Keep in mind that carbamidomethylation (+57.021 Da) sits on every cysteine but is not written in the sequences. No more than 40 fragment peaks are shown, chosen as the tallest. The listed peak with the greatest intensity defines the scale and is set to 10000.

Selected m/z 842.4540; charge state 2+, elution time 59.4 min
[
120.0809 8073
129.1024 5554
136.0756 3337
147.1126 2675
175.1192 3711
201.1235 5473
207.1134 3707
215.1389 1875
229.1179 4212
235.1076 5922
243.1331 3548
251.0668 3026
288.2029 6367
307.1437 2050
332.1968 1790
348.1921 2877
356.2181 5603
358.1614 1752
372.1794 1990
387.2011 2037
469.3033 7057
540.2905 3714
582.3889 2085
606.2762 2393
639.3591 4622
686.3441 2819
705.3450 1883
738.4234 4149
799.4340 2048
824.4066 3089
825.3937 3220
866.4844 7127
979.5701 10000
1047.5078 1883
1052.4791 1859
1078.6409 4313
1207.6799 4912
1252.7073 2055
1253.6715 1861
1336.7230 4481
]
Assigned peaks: y1 +R = 175.1192, y2 +L = 288.2029, y4 +HD = 540.2905, y5 +V = 639.3591, y6 +V = 738.4234, y7 +Q = 866.4844, y8 +L = 979.5701, y9 +V = 1078.6409, y10 +E = 1207.6799, y11 +E = 1336.7230, b2 +SF = 235.1076, b3 +L = 348.1921, b5 +EE = 606.2762, b6 +V = 705.3450, a2 = 207.1134, internal EV-CO = 201.1235, internal LE-CO = 215.1389, internal EV = 229.1179, internal LE = 243.1331, internal EEV = 358.1614, internal LEE = 372.1794, F immonium = 120.0809
Interpretation: SFLEEVLQVVHDLR (high, 99%)
Modifications: none; Chemical formula: C76H122N20O23; Calculated monoisotopic mass: 1682.8992 Da; Precursor error: -3.4 ppm; Bonds covered: 11 of 13; Precursor neutral mass: 1682.893 Da; Order taken from the database: S1-F2, H11-D12
Likely co-fragmented peptide: FAIVVQLLLGEIPDR, charge 2, m/z 841.99; its peaks: b3 = 332.1968, y3 = 387.2011, y6 = 686.3441, y7 = 799.4340

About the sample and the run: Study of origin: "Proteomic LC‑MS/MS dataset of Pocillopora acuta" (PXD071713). The sample analysed here came from Pocillopora acuta. Experimental condition: material: whole larvae (pool of 10); time: stage 4 settler. Digestion was done with trypsin. Fragmentation: HCD; instrument: Q Exactive HF.